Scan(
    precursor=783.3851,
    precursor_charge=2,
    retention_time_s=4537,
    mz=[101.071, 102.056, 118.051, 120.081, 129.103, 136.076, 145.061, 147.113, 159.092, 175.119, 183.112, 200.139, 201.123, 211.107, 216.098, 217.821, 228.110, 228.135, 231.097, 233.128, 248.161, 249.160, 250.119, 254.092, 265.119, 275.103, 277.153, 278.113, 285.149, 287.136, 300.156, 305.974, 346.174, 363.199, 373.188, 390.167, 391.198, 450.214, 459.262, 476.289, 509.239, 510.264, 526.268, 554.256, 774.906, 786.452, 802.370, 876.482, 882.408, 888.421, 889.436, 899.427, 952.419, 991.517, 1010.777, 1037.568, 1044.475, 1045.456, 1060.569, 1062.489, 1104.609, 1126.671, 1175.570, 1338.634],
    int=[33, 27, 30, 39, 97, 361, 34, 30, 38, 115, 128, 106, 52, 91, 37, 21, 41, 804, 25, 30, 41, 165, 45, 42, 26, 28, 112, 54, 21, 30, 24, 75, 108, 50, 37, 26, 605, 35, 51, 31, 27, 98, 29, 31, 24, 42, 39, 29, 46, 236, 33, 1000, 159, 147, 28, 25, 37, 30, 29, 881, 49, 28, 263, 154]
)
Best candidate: LNYIYPYEFSTR, 0.99
Molecular formula: C75H104N16O21 | Intensity explained: 74% | Cleavages seen: 8 of 11 | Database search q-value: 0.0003 | Protein: ATP-dependent helicase/nuclease subunit A (addA, Q18AN9) | Position in protein: 1038-1049 | Organism: Clostridioides difficile | Neutral mass: 1564.756 Da
Labelled peaks: 102.06 is imm(E) | 120.08 is imm(F) | 136.08 is imm(Y) | 175.12 is y1 | 200.14 is a2 | 211.11 is b2-NH3 | 228.14 is b2 | 249.16 is YI-CO internal | 250.12 is NY-CO internal | 277.15 is YI internal | 278.11 is NY internal | 346.17 is y3-NH3 | 363.20 is y3 | 373.19 is b3-H2O | 390.17 is PYE internal | 391.20 is b3 | 450.21 is y7²⁺ | 510.26 is y4 | 554.26 is NYIY internal | 802.37 is y6 | 882.41 is y7-NH3 | 899.43 is y7 | 1044.48 is y8-H2O | 1045.46 is y8-NH3 | 1062.49 is y8 | 1175.57 is y9 | 1338.63 is y10

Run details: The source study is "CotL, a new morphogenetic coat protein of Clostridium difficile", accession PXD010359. This sample is of Clostridioides difficile 630 origin. The sample: strain: 630; material: spores; extract: total spore proteins, urea 8 M. Proteolysis: trypsin. Tandem mass spectra were obtained on Q Exactive HF by means of HCD fragmentation.